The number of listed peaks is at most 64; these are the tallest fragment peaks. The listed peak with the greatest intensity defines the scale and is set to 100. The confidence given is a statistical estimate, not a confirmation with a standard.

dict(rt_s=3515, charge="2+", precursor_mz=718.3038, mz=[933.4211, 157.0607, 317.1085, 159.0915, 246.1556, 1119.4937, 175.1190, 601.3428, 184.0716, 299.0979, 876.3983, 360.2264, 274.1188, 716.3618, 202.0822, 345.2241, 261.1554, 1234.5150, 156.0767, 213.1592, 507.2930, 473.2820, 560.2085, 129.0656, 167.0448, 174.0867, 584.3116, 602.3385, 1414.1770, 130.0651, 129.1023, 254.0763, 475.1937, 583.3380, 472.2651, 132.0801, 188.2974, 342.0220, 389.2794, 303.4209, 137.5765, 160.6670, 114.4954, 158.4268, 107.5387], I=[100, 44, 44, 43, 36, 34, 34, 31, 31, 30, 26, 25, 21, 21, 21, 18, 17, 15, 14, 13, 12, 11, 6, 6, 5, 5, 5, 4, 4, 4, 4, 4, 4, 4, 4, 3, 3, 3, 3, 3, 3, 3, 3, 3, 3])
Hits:
  [Carbamidomethyl]-GSDWGC[Carbamidomethyl]DQQVAR	70%
Annotated peaks: y8 = 933.4211, b3 = 317.1085, immonium W = 159.0915, y2 = 246.1556, y9 = 1119.4937, y1 = 175.1190, y5 = 601.3428, b2-H2O = 184.0716, b3-H2O = 299.0979, y7 = 876.3983, y6 = 716.3618, b2 = 202.0822, y3 = 345.2241, y10 = 1234.5150, y4 = 473.2820, b5 = 560.2085, a2 = 174.0867, y5-NH3 = 584.3116

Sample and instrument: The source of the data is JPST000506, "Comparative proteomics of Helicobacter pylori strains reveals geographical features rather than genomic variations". Sample conditions: organism: Helicobacter pylori. The protein sample was treated with trypsin for digestion.